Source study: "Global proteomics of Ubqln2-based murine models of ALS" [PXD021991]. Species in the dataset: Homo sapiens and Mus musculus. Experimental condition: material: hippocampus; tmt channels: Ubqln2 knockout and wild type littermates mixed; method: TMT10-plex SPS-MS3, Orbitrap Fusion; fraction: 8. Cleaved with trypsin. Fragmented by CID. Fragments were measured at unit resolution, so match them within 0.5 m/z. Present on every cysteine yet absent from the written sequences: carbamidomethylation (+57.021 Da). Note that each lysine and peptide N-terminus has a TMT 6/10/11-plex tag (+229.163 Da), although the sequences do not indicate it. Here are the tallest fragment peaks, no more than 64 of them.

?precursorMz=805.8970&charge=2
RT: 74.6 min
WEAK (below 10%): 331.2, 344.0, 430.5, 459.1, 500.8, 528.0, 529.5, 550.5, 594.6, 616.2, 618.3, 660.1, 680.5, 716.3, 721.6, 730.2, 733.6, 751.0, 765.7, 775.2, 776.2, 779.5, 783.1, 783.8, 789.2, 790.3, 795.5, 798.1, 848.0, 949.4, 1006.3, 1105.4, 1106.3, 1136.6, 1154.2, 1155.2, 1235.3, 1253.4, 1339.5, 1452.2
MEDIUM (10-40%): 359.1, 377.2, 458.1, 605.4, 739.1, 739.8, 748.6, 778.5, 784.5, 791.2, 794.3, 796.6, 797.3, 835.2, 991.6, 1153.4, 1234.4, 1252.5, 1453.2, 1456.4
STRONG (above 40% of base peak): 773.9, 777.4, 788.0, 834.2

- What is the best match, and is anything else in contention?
  1. EVFGDTLNESRD, 99%

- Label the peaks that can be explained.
  331.2	a1
359.1	b1
377.2	y3
458.1	b2
459.1	b2 M+1
605.4	b3
716.3	y6-NH3
777.4	b5
778.5	b5 M+1
796.6	parent-H2O++
834.2	y7
835.2	y7 M+1
949.4	y8
991.6	b7
1006.3	y9
1105.4	b8
1106.3	b8 M+1
1153.4	y10
1154.2	y10 M+1
1234.4	b9
1235.3	b9 M+1
1252.5	y11
1253.4	y11 M+1

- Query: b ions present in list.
  b1, b2, b3, b5, b7, b8 and b9.

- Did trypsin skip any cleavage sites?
  Yes; the enzyme missed 1, after R11.

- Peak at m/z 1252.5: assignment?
  m/z 1252.5 is assigned as y11, that is, the last 11 residues (VFGDTLNESRD), charge 1+.

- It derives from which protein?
  BTB/POZ domain-containing protein KCTD8 (KCTD8, Q6ZWB6, Homo sapiens), residues 246 to 257; it is shared, with other genes numbering 4.